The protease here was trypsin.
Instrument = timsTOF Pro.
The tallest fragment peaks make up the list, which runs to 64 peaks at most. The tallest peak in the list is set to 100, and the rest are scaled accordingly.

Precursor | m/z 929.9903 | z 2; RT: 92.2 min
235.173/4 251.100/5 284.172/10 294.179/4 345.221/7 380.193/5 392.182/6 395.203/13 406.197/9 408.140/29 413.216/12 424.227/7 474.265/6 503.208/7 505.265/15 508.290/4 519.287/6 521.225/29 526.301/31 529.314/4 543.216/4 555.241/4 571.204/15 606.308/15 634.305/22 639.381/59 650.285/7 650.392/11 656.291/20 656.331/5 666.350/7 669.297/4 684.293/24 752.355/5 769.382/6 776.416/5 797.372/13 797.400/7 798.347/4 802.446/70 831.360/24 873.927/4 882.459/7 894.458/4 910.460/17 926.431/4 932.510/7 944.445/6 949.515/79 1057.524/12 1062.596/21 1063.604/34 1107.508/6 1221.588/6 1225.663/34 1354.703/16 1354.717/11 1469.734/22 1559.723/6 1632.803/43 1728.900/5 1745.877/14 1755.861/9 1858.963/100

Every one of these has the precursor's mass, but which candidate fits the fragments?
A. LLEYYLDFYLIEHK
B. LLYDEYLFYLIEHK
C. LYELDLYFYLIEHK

B, peptide LLYDEYLFYLIEHK. Matching the b and y ions to the spectrum gives 11 for A, 17 for B and 13 for C.

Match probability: 99%
Interpreted peaks: y(2) (284.172), int IEH (380.193), int LYD (392.182), y(3)-H2O (395.203), int EYL (406.197), int YDE (408.140), y(3) (413.216), b(4) (505.265), y(4)-H2O (508.290), int LYDE (521.225), y(4) (526.301), int YDEY (571.204), b(5) (634.305), y(5) (639.381), a(6) (769.382), b(6) (797.372), y(6) (802.446), a(7) (882.459), b(7) (910.460), y(7) (949.515), b(8) (1057.524), y(8) (1062.596), y(9) (1225.663), y(10) (1354.703), y(11) (1469.734), y(12) (1632.803), y(13) (1745.877), precursor (1858.963)